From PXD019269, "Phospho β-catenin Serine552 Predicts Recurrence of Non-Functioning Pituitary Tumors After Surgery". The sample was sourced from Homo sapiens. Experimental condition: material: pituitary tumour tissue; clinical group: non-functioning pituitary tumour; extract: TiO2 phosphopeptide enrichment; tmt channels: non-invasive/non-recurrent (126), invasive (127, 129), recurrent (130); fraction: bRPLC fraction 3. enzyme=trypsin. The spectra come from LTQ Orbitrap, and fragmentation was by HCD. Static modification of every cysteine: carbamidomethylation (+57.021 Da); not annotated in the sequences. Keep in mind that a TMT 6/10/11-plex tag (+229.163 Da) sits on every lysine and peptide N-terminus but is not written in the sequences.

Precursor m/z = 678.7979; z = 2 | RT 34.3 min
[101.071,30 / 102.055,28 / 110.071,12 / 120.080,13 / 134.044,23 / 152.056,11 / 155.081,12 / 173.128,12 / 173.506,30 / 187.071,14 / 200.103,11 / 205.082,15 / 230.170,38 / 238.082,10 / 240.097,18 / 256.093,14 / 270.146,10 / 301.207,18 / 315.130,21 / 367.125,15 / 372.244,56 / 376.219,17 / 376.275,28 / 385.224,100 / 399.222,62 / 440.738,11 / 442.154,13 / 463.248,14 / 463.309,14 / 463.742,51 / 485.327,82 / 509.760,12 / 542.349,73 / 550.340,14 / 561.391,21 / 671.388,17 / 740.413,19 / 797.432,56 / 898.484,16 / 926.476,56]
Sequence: AALGES(+79.97)GEQAD
Confidence: 99%
Theoretical neutral mass: 1355.5809 Da
Precursor error: +0.3 ppm
Intensity explained: 51%
Cleavages seen: 7 of 10
Source protein: Receptor-type tyrosine-protein phosphatase N2 (PTPRN2, Q92932)
Residues: 355-365
Taxon: Homo sapiens
Specificity: one end was not made by the enzyme
Order not fixed by the main ion series: S6-Q9
What each peak is: Q immonium 101.071, E immonium 102.055, y1 134.044, y2-H2O 187.071, QA internal 200.103, y2 205.082, tag ion 230.170, b1 301.207, y3-H2O 315.130, b2 372.244, b3 485.327, b4 542.349, b5 671.388, b6-H3PO4 740.413, b7-H3PO4 797.432, b8-H3PO4 926.476